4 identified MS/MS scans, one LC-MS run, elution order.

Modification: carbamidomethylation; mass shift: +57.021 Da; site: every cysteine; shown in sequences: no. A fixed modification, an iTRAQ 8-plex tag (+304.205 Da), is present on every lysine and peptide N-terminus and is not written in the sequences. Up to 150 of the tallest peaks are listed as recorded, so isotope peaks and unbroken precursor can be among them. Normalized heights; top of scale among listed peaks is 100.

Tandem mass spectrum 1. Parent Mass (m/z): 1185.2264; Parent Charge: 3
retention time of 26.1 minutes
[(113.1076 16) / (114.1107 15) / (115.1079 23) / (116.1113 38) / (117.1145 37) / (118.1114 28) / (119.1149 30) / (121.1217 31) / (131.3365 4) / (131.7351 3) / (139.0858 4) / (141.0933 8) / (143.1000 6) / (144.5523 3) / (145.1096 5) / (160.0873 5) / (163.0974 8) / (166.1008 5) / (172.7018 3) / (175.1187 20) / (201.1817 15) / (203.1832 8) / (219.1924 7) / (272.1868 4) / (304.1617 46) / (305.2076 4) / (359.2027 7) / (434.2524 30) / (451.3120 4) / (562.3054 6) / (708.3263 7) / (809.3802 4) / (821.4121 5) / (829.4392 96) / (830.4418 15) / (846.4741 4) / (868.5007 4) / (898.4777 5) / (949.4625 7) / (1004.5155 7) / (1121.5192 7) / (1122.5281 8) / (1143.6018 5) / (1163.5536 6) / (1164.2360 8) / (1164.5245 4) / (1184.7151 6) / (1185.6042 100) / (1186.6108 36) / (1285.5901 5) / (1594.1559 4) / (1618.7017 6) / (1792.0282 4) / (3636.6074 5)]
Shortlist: {"EAGCSM[Oxidation]CLAMNPDKLQ[Deamidated]GDQISASSSNR isolated at M+1": "good, 90%"}
Modified residues: oxidation on M6 and deamidation on Q16; Formula: C128[13C]14H238N42[15N]2O53S4; Bonds covered: 10 of 26; From protein: 3-isopropylmalate dehydratase large subunit (leuC, B0JY97); Protein positions: 402-428; Order not shown by the fragments: A2-G3, C4-S5, M6-N11, P12-D13, K14-Q16, G17-D18, S21-N26
Explained peaks: y1 (175.1187), y7 (708.3263), y8 (821.4121), y9 (949.4625), y11 (1121.5192), y14^2 (898.4777), y16^2 (1004.5155), b1 (434.2524), b3 (562.3054), b5 (809.3802), p-CH4SO^3 (1163.5536), reporter ion (113.1076), reporter ion (114.1107), reporter ion (115.1079), reporter ion (116.1113), reporter ion (117.1145), reporter ion (118.1114), reporter ion (119.1149), reporter ion (121.1217), y11 13C (1122.5281)

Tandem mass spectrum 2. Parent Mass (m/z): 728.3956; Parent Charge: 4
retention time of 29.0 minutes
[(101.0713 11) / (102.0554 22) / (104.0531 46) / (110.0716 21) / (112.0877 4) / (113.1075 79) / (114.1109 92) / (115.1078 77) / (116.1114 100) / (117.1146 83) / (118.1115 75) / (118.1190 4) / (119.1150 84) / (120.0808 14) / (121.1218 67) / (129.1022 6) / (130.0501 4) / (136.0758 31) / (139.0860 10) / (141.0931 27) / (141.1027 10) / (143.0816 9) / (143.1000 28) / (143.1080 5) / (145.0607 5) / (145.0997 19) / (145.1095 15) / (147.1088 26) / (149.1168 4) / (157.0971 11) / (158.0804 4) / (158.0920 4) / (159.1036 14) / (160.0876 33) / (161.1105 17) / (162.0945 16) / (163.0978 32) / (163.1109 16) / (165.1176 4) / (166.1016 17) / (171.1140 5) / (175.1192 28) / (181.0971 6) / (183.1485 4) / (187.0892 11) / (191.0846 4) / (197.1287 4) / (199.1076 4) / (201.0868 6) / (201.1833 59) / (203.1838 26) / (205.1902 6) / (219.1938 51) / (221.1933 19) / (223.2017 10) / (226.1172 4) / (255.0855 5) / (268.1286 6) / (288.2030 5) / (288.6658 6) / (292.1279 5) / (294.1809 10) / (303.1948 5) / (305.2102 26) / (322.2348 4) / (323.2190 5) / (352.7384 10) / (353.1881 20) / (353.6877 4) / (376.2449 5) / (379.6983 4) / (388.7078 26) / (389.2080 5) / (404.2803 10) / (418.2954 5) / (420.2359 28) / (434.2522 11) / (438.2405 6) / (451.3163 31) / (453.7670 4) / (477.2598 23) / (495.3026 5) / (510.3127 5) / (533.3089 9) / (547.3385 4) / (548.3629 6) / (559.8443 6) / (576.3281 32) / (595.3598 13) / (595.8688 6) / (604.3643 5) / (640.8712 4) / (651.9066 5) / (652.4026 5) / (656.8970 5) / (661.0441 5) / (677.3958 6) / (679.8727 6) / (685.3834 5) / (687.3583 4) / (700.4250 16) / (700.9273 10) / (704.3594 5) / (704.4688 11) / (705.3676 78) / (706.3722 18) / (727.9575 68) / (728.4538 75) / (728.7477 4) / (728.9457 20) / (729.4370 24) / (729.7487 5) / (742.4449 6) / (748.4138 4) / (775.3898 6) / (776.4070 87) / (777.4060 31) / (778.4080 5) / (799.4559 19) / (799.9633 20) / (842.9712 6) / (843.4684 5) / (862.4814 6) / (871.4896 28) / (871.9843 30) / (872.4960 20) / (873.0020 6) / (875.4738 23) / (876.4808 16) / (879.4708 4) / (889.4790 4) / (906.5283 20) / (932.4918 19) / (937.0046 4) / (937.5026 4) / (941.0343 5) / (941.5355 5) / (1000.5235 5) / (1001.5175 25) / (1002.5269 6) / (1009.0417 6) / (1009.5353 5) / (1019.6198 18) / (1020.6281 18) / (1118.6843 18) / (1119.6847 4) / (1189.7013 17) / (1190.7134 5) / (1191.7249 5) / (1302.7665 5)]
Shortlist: {"DGVEAVGSMGSDTPLAVLSDRPK isolated at M+1": "firm, 99%"}
Modified residues: only the fixed ones; Formula: C110[13C]14H209N33[15N]2O42S; Bonds covered: 16 of 22; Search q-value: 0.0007; From protein: NADH-dependent glutamate synthase large subunit (gltB, B0JQB9); Protein positions: 489-511; Order not shown by the fragments: S8-T13, S19-D20
Explained peaks: y1 (451.3163), y2 (548.3629), y3 (704.4688), y3^2 (352.7384), y5 (906.5283), y5^2 (453.7670), y6 (1019.6198), y6^2 (510.3127), y7 (1118.6843), y7^2 (559.8443), y8 (1189.7013), y8^2 (595.3598), y9^2 (651.9066), y10^2 (700.4250), b1 (420.2359), b2 (477.2598), b3 (576.3281), b4 (705.3676), b5 (776.4070), b6 (875.4738), b7 (932.4918), y11-NH3^2 (742.4449), y12-H2O^2 (799.4559), y13-H2O^2 (842.9712), y14-H2O^2 (871.4896), y15-H2O^2 (937.0046), y17-H2O^2 (1009.0417), b4-H2O (687.3583), b8-H2O (1001.5175), a5 (748.4138), imm E (102.0554), imm M (104.0531), imm R-NH3 (112.0877), intact tag (305.2102), reporter ion (113.1075), reporter ion (114.1109), reporter ion (115.1078), reporter ion (116.1114), reporter ion (117.1146), reporter ion (118.1115), reporter ion (118.1190), reporter ion (119.1150), reporter ion (121.1218), y9^2 13C (652.4026), y10^2 13C (700.9273), b4 13C (706.3722), b5 13C (777.4060), b5 13C2 (778.4080), y12-H2O^2 13C (799.9633), y13-H2O^2 13C (843.4684), y14-H2O^2 13C (871.9843), b6 13C (876.4808), y15-H2O^2 13C (937.5026), b8-H2O 13C (1002.5269), y17-H2O^2 13C (1009.5353), y6 13C (1020.6281), y7 13C (1119.6847), y8 13C (1190.7134), y8 13C2 (1191.7249)

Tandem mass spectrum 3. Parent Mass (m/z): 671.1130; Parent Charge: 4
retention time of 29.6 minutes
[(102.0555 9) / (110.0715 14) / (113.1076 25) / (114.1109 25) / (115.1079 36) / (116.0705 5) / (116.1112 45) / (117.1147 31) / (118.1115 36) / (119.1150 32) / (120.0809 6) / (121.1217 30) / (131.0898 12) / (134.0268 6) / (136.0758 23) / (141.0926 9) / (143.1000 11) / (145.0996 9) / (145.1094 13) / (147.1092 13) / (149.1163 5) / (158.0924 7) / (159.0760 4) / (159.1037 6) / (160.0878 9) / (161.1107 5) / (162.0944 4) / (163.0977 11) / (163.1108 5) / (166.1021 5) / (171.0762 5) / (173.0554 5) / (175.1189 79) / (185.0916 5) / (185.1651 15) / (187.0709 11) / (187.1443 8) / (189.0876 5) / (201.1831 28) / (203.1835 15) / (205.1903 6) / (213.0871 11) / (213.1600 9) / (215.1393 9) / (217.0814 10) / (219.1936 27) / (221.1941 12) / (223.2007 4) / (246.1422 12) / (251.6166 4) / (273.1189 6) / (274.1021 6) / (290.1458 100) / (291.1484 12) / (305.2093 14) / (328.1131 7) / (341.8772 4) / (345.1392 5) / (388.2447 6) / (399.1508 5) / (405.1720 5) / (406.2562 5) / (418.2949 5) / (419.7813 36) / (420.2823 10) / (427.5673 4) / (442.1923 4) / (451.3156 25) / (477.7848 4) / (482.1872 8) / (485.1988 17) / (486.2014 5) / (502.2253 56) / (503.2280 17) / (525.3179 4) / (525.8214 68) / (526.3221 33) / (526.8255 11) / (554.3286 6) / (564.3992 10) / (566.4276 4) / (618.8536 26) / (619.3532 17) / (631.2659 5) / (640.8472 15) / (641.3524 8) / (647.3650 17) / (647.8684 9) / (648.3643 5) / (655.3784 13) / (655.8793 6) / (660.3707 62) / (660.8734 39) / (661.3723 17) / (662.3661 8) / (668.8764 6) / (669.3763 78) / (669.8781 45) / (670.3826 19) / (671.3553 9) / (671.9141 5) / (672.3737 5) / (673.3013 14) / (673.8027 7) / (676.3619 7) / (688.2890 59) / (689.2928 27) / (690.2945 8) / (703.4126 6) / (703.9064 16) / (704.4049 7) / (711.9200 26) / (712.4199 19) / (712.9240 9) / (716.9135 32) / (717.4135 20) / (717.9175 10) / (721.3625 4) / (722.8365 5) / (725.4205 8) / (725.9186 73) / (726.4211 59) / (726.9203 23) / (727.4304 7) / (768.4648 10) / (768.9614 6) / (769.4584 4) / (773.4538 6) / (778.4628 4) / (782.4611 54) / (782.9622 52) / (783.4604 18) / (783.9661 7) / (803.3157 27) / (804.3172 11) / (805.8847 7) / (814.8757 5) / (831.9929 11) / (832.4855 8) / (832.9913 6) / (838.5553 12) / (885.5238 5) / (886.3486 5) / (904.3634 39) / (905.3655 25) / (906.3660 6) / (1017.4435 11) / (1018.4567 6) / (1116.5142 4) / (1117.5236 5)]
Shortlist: {"TKPN[Deamidated]GETILVITDGEPDDR isolated at M+2": "good, 90%"}
Modified residues: deamidation on N4; Formula: C101[13C]14H191N29[15N]2O41; Bonds covered: 17 of 18; From protein: VWFA domain-containing protein (MAE_06250, B0JPD6); Protein positions: 106-124; Order not shown by the fragments: P3-N4
Explained peaks: y1 (175.1189), y2 (290.1458), y3 (405.1720), y4 (502.2253), y4^2 (251.6166), y5 (631.2659), y6 (688.2890), y7 (803.3157), y8 (904.3634), y9 (1017.4435), y10 (1116.5142), b1 (406.2562), b2 (838.5553), b2^2 (419.7813), b4^2 (525.8214), b5^2 (554.3286), b6^2 (618.8536), b7^2 (669.3763), b8^2 (725.9186), b9^2 (782.4611), b10^2 (831.9929), y1-NH3 (158.0924), y2-NH3 (273.1189), y4-NH3 (485.1988), y8-H2O (886.3486), b7-H2O^2 (660.3707), b8-H2O^2 (716.9135), b9-H2O^2 (773.4538), int(GE-CO) (159.0760), int(N[Deamidated]G) (173.0554), int(PN[Deamidated]-CO) (185.0916), int(LV-CO) (185.1651), int(GE) (187.0709), int(TI-CO) (187.1443), int(TD-CO) (189.0876), int(PN[Deamidated]) (213.0871), int(LV) (213.1600), int(TI) (215.1393), int(TD) (217.0814), int(TDG) (274.1021), int(PDD) (328.1131), int(PN[Deamidated]GE) (399.1508), imm E (102.0555), intact tag (305.2093), reporter ion (113.1076), reporter ion (114.1109), reporter ion (115.1079), reporter ion (116.1112), reporter ion (117.1147), reporter ion (118.1115), reporter ion (119.1150), reporter ion (121.1217), y2 13C (291.1484), b2^2 13C (420.2823), y4-NH3 13C (486.2014), y4 13C (503.2280), b4^2 13C (526.3221), b4^2 13C2 (526.8255), b6^2 13C (619.3532), b7-H2O^2 13C (660.8734), b7-H2O^2 13C2 (661.3723), b7^2 13C (669.8781), b7^2 13C2 (670.3826), y6 13C (689.2928), y6 13C2 (690.2945), b8-H2O^2 13C (717.4135), b8-H2O^2 13C2 (717.9175), b8^2 13C (726.4211), b8^2 13C2 (726.9203), b9^2 13C (782.9622), b9^2 13C2 (783.4604), b9^2 13C3 (783.9661), y7 13C (804.3172), y8 13C (905.3655), y8 13C2 (906.3660), y10 13C (1117.5236)

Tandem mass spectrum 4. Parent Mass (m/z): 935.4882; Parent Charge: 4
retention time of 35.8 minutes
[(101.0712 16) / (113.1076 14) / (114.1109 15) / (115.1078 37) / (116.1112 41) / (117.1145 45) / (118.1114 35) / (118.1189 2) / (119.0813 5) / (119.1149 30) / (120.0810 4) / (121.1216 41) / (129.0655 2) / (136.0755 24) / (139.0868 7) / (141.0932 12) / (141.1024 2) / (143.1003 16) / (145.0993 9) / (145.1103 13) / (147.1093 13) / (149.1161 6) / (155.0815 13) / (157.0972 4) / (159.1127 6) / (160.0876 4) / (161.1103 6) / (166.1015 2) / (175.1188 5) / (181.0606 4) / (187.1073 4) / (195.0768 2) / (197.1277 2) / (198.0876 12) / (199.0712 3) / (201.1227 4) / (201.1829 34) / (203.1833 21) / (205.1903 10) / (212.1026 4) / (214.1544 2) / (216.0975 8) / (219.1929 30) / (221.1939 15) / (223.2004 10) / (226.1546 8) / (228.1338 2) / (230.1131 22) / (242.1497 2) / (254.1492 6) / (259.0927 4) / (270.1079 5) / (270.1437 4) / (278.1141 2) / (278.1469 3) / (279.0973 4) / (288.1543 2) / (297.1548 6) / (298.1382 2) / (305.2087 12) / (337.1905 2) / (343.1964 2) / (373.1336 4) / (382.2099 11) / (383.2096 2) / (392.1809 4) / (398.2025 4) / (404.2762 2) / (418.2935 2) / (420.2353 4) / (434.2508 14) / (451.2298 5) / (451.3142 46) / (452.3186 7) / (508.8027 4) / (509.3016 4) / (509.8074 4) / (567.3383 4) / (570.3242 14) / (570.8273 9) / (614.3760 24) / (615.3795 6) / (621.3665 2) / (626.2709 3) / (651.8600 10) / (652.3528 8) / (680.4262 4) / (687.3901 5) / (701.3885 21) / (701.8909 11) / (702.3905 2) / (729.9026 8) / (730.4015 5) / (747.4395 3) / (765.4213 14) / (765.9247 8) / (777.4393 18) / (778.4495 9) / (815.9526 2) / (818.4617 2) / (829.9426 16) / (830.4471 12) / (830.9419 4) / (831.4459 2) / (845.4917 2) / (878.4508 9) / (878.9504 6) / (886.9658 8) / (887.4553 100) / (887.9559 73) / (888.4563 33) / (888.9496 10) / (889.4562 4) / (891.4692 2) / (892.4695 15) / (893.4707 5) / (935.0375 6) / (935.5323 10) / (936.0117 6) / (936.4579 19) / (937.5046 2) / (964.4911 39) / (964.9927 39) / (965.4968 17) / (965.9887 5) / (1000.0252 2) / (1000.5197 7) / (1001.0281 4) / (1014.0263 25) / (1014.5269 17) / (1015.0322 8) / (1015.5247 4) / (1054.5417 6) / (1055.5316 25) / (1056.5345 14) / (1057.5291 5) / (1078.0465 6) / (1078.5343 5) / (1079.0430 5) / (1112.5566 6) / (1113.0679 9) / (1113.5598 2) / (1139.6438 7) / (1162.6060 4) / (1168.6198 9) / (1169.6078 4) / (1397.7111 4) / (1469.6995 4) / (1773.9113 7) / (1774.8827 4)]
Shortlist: {"ETGKDYVGAEDPGVQSVTQIYN[Deamidated]YYK isolated at M+1": "good, 90%"}
Modified residues: deamidation on N22; Formula: C147[13C]21H257N38[15N]3O54; Bonds covered: 18 of 24; From protein: Transaldolase (tal, B0JSK1); Protein positions: 193-217; Order not shown by the fragments: T2-D5, P12-G13, S16-V17, T18-Q19
Explained peaks: y1 (451.3142), y2 (614.3760), y3 (777.4393), y4 (892.4695), y5 (1055.5316), y6 (1168.6198), y8 (1397.7111), b1 (434.2508), b5 (1139.6438), b5^2 (570.3242), b6^2 (651.8600), b7^2 (701.3885), b8^2 (729.9026), b9^2 (765.4213), b10^2 (829.9426), b11 (1773.9113), b11^2 (887.4553), b13^2 (964.4911), b14^2 (1014.0263), b15^2 (1078.0465), b11-H2O^2 (878.4508), b16-H2O^2 (1112.5566), b16-NH3^2 (1113.0679), b17-NH3^2 (1162.6060), int(GA) (129.0655), int(PG) (155.0815), int(VG) (157.0972), int(SV-CO) (159.1127), int(SV) (187.1073), int(QS-H2O) (198.0876), int(VT) (201.1227), int(TQ-H2O) (212.1026), int(QI-CO) (214.1544), int(QS) (216.0975), int(VQ) (228.1338), int(TQ) (230.1131), int(QI) (242.1497), int(PGV) (254.1492), int(DPG) (270.1079), int(SVT-H2O) (270.1437), int(DY) (279.0973), int(SVT) (288.1543), int(TQI) (343.1964), int(GAED) (373.1336), int(IYN[Deamidated]) (392.1809), imm Q (101.0712), imm Y (136.0755), intact tag (305.2087), reporter ion (113.1076), reporter ion (114.1109), reporter ion (115.1078), reporter ion (116.1112), reporter ion (117.1145), reporter ion (118.1114), reporter ion (118.1189), reporter ion (119.1149), reporter ion (121.1216), y1 13C (452.3186), b5^2 13C (570.8273), y2 13C (615.3795), b7^2 13C (701.8909), b7^2 13C2 (702.3905), b8^2 13C (730.4015), b9^2 13C (765.9247), y3 13C (778.4495), b10^2 13C (830.4471), b10^2 13C2 (830.9419), b10^2 13C3 (831.4459), b11-H2O^2 13C (878.9504), b11^2 13C (887.9559), b11^2 13C2 (888.4563), y4 13C (893.4707), b13^2 13C (964.9927), b13^2 13C2 (965.4968), b14^2 13C (1014.5269), b14^2 13C2 (1015.0322), y5 13C (1056.5345), y5 13C2 (1057.5291), b16-NH3^2 13C (1113.5598)

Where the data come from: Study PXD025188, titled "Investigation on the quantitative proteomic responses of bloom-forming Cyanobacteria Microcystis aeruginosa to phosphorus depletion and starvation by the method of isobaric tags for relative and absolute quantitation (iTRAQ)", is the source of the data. Source organism: Microcystis aeruginosa. The study asks how phosphorus limitation changes the proteome of the bloom-forming cyanobacterium Microcystis aeruginosa FACHB-905 and its microcystin production. Cultures were grown for 7 days at 5.4, 0.054 or 0 mg/L phosphorus, and biological replicates were combined in one 8-plex iTRAQ experiment. The runs are the 15 SCX fractions of that single labelled mixture. Sample conditions: strain: FACHB-905; material: cells; medium: BG-11 with varied phosphorus; time: 7 days; mixed conditions: phosphorus 5.4 mg/L (2 replicates), 0.054 mg/L (3 replicates), 0 mg/L (3 replicates); fraction: SCX fraction 10. Digestion was done with trypsin. The spectra come from Q Exactive HF, and fragmentation was by HCD.